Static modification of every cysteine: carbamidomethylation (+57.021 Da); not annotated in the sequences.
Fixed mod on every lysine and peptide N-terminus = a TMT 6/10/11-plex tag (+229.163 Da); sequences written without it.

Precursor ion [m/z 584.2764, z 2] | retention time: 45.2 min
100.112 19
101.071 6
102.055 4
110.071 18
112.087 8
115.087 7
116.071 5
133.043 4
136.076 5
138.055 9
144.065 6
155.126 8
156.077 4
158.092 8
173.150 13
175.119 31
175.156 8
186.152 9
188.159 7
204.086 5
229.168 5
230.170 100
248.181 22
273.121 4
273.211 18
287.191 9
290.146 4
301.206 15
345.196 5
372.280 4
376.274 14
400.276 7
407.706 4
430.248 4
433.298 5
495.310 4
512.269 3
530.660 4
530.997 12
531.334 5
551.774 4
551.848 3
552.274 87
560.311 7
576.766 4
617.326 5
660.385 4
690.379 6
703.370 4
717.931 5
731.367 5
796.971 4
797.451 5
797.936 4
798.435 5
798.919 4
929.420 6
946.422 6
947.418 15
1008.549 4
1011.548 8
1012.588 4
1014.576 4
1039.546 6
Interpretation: GLCGNM[+15.9949]DR
Match confidence: fairly confident
Runners-up: -
Mods: oxidation on M6
Molecular formula: C42[13C]4H79N14[15N]O16S2
Calculated mass: 1166.5375 Da
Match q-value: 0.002
Precursor neutral mass: 1166.538 Da
Order taken from the database: none
Identified fragments:
- cleaved tag, 230.170
- prec-CH4SO 2+, 552.274
- y1, 175.119
- b1, 287.191
- immonium R-NH3, 112.087
- y1-NH3, 158.092
- b2, 400.276
- b3, 560.311
- b5, 731.367
- b4, 617.326
- immonium C(cam), 133.043
- a2, 372.280
- y2, 290.146
- a5, 703.370
- y2-NH3, 273.121

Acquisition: organism=Equus caballus. Recorded for this sample: material: saliva; mixed conditions: acute abdominal disease and healthy horses with pooled internal standard. Proteins were subjected to digestion with trypsin. Instrument: Q Exactive Plus.